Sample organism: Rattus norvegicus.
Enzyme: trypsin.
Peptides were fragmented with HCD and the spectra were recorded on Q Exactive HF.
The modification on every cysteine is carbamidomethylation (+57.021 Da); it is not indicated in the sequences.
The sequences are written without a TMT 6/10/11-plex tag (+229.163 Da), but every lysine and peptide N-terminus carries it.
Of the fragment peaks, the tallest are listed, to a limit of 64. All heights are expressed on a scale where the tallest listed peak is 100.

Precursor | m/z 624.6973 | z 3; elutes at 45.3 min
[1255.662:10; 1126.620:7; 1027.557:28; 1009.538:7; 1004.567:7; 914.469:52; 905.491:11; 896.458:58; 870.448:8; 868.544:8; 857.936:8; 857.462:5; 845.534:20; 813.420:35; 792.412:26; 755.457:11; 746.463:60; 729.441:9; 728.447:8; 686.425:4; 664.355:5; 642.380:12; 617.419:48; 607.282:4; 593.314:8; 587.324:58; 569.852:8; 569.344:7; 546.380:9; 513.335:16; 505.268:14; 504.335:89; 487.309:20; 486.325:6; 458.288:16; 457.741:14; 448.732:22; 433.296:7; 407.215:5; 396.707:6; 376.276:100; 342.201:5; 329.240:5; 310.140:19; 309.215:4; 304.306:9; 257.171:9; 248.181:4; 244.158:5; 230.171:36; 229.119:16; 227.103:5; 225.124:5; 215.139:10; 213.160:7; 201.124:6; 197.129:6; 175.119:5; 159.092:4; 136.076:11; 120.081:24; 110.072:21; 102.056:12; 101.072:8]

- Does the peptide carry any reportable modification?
  Modifications to report: none.

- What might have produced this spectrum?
  VEEPETLVELQK [0.99]

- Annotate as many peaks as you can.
  376.276 (y1), 504.335 (y2), 617.419 (y3), 309.215 (y3(2+)), 746.463 (y4), 845.534 (y5), 329.240 (b1), 587.324 (b3), 813.420 (b5), 914.469 (b6), 1027.557 (b7), 1126.620 (b8), 1255.662 (b9), 486.325 (y2-18), 487.309 (y2-17), 244.158 (y2-17(2+)), 728.447 (y4-18), 729.441 (y4-17), 896.458 (b6-18), 1009.538 (b7-18), 197.129 (internal TL-18), 201.124 (internal VE-28), 213.160 (internal LV), 215.139 (internal TL), 227.103 (internal EP), 229.119 (internal VE), 342.201 (internal LVE), 101.072 (imm Q), 102.056 (imm E), 230.171 (intact tag)

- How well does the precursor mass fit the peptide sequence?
  Since the calculated m/z is 624.6959, the error works out to +2.3 ppm.

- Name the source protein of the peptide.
  ATP synthase mitochondrial F1 complex assembly factor 2 (Atpaf2, A0ABK0LH14), residues 280 to 291.